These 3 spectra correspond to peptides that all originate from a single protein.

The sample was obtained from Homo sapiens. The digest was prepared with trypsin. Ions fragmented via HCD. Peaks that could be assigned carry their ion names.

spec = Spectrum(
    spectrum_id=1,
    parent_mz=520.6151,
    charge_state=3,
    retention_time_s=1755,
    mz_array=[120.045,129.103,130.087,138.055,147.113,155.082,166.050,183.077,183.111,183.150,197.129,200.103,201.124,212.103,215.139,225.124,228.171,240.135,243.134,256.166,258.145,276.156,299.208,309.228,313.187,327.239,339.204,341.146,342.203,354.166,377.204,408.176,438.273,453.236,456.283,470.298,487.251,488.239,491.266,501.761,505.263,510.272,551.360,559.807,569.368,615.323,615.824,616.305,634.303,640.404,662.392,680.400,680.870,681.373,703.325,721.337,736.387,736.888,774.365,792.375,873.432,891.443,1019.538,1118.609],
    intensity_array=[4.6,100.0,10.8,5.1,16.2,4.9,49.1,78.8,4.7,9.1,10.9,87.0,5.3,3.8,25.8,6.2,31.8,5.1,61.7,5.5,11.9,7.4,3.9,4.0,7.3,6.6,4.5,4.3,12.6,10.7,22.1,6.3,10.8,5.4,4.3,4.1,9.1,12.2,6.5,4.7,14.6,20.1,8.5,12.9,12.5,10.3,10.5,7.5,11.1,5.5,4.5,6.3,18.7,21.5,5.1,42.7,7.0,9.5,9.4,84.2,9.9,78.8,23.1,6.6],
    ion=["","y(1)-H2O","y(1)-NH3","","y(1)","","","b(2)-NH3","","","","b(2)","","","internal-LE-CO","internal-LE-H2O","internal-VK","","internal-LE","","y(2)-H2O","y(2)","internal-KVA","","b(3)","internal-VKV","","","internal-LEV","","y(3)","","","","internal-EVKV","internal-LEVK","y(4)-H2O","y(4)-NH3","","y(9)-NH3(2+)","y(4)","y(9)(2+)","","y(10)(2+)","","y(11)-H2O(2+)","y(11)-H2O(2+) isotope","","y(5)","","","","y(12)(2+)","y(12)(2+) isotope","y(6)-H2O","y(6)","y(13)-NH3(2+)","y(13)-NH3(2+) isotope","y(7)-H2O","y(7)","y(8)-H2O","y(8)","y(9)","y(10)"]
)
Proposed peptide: AQLEVKVASEQTEK
How sure: 99%

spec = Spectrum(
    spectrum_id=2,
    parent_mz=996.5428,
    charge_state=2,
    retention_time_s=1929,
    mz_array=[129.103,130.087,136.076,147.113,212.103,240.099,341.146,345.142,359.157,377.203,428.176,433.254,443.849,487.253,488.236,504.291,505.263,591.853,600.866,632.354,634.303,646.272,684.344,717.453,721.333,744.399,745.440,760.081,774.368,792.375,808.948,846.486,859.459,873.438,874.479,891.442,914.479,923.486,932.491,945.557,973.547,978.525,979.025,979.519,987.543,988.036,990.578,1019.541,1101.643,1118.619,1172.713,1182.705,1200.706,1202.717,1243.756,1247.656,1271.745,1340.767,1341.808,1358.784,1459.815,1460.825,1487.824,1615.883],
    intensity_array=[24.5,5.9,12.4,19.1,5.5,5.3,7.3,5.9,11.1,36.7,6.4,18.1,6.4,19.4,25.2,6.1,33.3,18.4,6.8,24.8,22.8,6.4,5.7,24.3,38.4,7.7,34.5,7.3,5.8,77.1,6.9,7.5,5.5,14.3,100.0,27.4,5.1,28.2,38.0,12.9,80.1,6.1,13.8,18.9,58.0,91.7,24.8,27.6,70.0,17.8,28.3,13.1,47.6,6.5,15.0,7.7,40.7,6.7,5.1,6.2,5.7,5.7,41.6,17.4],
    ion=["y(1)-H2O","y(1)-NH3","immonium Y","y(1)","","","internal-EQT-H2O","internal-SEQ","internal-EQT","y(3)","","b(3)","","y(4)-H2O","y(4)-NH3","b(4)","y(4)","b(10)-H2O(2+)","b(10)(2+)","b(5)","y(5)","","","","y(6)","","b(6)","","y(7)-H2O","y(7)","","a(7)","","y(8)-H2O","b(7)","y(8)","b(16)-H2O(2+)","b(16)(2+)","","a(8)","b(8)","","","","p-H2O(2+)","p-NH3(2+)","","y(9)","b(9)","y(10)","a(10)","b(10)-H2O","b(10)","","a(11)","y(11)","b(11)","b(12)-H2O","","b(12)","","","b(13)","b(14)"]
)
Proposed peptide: LYRAQLEVKVASEQTEK
How sure: 99%

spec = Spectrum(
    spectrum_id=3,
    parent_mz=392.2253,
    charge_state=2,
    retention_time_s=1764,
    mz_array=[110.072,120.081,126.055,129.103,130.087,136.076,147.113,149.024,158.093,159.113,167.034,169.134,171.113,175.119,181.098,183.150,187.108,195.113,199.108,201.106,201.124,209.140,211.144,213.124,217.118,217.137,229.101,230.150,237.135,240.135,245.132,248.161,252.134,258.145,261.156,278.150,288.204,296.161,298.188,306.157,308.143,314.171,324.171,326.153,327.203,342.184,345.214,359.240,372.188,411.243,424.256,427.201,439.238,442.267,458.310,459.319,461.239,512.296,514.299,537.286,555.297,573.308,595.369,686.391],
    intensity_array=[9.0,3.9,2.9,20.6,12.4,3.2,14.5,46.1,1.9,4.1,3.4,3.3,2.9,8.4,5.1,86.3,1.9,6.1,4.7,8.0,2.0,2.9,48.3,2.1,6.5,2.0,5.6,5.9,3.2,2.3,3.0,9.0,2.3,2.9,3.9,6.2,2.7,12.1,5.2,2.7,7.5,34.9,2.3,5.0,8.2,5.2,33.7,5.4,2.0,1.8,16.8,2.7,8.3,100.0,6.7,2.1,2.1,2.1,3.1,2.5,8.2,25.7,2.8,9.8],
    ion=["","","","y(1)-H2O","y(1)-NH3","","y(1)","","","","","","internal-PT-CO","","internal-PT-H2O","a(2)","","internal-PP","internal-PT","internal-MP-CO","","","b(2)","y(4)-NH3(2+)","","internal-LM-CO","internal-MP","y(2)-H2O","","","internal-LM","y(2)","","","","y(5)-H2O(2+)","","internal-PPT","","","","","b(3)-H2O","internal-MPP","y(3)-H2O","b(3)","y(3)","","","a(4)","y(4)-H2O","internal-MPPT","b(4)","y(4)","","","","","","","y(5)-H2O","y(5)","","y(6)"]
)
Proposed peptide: PLMPPTK
How sure: 99%

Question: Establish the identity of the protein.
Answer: Pleckstrin homology domain-containing family O member 2 (PLEKHO2, Q8TD55).

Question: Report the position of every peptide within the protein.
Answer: PLMPPTK (202-208), LYRAQLEVKVASEQTEK (409-425), AQLEVKVASEQTEK (412-425).

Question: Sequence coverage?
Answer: The protein has 490 residues and they cover 24 of them (5%).